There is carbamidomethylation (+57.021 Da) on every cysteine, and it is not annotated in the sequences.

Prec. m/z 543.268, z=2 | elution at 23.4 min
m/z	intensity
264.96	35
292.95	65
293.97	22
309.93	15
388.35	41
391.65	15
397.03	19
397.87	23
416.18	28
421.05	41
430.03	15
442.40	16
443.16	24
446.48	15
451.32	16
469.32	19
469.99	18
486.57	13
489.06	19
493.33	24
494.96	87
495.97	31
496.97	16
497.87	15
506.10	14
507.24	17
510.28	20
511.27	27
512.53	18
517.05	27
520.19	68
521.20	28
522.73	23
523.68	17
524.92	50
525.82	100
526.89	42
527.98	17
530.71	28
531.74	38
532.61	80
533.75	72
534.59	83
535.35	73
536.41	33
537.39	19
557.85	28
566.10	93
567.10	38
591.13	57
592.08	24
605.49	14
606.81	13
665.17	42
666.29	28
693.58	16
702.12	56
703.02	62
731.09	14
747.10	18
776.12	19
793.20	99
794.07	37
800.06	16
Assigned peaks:
y2: 309.93
y4: 494.96
y5: 566.10
y6: 665.17
y7: 793.20
y7^2: 397.03
b2: 292.95
b3: 421.05
b4: 520.19
b5: 591.13
b7: 776.12
a2: 264.96
y4 13C: 495.97
b4 13C: 521.20
y5 13C: 567.10
b5 13C: 592.08
y7 13C: 794.07
Possible sequences:
#1 YEQVAGQYK (confidence 0.98)
Monoisotopic mass: 1084.5189 Da
Intensity explained: 36%
Cleavages seen: 5 of 8
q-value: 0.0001
Precursor neutral mass: 1084.521 Da
Stretches of unproven order: Y1-E2, G6-Q7, Y8-K9

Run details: The proteins underwent trypsin digestion. Fragmentation: CID. Fragments were measured at unit resolution, so match them within 0.5 m/z.